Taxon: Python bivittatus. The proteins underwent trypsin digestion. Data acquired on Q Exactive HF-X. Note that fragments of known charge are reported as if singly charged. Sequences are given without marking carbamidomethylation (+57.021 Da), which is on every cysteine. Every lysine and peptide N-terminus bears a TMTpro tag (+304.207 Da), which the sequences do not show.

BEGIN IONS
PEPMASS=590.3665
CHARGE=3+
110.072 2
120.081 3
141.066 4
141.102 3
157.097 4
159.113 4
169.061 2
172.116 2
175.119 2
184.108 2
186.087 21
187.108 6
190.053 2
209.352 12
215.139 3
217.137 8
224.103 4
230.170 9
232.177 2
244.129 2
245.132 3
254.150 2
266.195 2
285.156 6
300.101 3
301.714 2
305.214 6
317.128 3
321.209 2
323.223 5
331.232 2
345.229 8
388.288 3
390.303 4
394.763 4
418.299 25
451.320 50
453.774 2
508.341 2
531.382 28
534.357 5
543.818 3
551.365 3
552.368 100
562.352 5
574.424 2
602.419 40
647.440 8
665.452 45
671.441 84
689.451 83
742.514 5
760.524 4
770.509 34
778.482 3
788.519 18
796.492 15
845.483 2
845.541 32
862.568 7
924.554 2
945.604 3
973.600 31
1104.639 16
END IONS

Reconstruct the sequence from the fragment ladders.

The precursor m/z of 590.3665 at charge 3+ translates to a neutral mass of 1768.078 Da.

y series read C-terminus first; origin at water plus a proton (19.018):
y1 451.320: +432.302 = K(+304.21)
y2 552.368: +101.048 = T
y3 665.452: +113.084 = L/I
y4 796.492: +131.040 = M
y5 924.554: +128.062 = Q
From: last y ion; to: whole peptide (MH+); difference: 844.53 = a gap of unknown composition

The b series goes from the N-terminus, and its starting value is a proton (1.007):
b1 418.299: +417.292 = L/I with the terminal +304.21
b2 531.382: +113.083 = L/I
b3 602.419: +71.037 = A
b4 689.451: +87.032 = S
b5 788.519: +99.068 = V
b6 845.541: +57.022 = G
b7 973.600: +128.059 = Q
b8 1104.639: +131.039 = M
Between the last b ion and the whole peptide (MH+ - H2O): 646.44 = a gap of unknown composition

The match is the peptide LLASVGQMLTK. Its calculated mass is 1768.078 Da. Note that the steps do not separate L from I.

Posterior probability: 99%
Peak assignments: 552.368 (y2); 671.441 (b4-H2O); 689.451 (b4); 451.320 (y1); 665.452 (y3); 602.419 (b3); 770.509 (b5-H2O); 845.541 (b6); 973.600 (b7); 531.382 (b2); 418.299 (b1); 186.087 (int. GQ); 788.519 (b5); 1104.639 (b8); 796.492 (y4); 647.440 (y3-H2O); 217.137 (int. ML-CO); 305.214 (tag ion); 187.108 (int. SV); 285.156 (int. VGQ); 534.357 (y2-H2O); 390.303 (a1); 760.524 (a5); 157.097 (int. VG); 159.113 (int. SV-CO); 945.604 (a7); 245.132 (int. ML); 317.128 (int. GQM); 778.482 (y4-H2O); 215.139 (int. LT); 453.774 (y5-H2O²⁺); 574.424 (a3); 924.554 (y5); 244.129 (int. SVG)